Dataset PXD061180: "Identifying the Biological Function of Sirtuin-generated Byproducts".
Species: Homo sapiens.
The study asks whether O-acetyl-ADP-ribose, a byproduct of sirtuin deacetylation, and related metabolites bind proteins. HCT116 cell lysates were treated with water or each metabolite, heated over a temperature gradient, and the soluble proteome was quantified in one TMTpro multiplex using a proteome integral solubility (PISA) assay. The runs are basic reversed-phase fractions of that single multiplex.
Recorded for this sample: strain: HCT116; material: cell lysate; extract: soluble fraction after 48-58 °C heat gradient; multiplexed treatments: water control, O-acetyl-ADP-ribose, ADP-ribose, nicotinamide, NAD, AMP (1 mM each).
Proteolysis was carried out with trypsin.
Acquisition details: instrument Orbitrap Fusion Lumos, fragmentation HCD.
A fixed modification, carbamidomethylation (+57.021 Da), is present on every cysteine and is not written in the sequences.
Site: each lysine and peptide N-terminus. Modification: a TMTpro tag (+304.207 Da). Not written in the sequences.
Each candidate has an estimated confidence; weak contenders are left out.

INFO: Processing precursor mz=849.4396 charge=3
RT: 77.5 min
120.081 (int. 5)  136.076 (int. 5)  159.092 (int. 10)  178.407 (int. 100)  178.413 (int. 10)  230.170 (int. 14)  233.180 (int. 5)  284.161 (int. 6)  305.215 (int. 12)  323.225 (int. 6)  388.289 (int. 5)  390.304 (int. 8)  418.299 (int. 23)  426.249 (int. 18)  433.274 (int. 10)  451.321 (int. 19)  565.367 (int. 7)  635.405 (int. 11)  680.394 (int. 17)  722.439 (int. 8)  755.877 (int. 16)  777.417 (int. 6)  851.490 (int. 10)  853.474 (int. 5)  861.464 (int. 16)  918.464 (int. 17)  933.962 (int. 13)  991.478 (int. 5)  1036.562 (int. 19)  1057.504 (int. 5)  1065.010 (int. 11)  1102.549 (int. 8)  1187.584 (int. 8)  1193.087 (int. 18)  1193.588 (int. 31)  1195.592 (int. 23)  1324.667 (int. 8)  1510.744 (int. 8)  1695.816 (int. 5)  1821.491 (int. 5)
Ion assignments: 451.321 (y1 +K), 851.490 (y4 +ERD), 426.249 (y4++), 1324.667 (y8), 1510.744 (y9 +W), 755.877 (y9++), 933.962 (y12++ +LQD), 991.478 (y13++ +D), 1065.010 (y14++ +F), 418.299 (b1 +I), 565.367 (b2 +F), 680.394 (b3 +D), 1036.562 (b6 +LQD), 1695.816 (b11), 390.304 (a1), 120.081 (imm. F), 159.092 (imm. W), 305.215 (cleaved tag)
Potential peptides:
* IFDLQDWTQEDERDK (prob. 99%)
PTMs: only the fixed ones | Theoretical neutral mass: 2545.2946 Da | Mass error: +0.9 ppm | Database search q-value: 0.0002 | Protein: Succinate--CoA ligase [ADP-forming] subunit beta, mitochondrial (SUCLA2, Q9P2R7) | Position in protein: 288-302 | Stretches of unproven order: L4-D6, T8-D11, E12-D14